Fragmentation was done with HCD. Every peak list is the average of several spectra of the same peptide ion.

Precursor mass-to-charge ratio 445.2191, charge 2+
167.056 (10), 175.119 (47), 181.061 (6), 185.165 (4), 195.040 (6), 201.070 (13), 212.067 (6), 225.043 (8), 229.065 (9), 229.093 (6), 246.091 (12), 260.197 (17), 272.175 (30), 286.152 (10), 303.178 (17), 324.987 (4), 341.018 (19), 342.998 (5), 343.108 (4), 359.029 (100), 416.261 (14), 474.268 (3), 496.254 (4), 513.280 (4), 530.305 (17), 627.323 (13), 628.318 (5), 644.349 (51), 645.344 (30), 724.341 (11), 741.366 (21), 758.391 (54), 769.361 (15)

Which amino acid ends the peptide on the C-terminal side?
Arginine, written R.

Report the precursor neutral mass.
888.424 Da, found by subtracting 1.00728 from the m/z and multiplying the difference by 2.

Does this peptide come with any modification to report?
No.

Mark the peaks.
y(1) (175.119), y(2) (303.178), y(3) (416.261), y(4) (530.305), y(5) (644.349), y(6) (758.391), b(2) (246.091), y(2)-NH3 (286.152), y(4)-NH3 (513.280), y(5)-NH3 (627.323), y(6)-NH3 (741.366), b(2)-NH3 (229.065), b(3)-NH3 (343.108), NN internal (229.093), y(5)-NH3 M+1 (628.318), y(5) M+1 (645.344)

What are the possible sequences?
MNNNLQR (99%)

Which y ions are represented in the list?
y1, y2, y3, y4, y5 and y6.

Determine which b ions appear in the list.
b2.

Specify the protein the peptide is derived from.
Threonylcarbamoyl-AMP synthase (tsaC, P45748), residues 1 to 7.

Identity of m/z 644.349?
What appears at m/z 644.349 is y(5), namely the last 5 residues (NNLQR), charge 1+.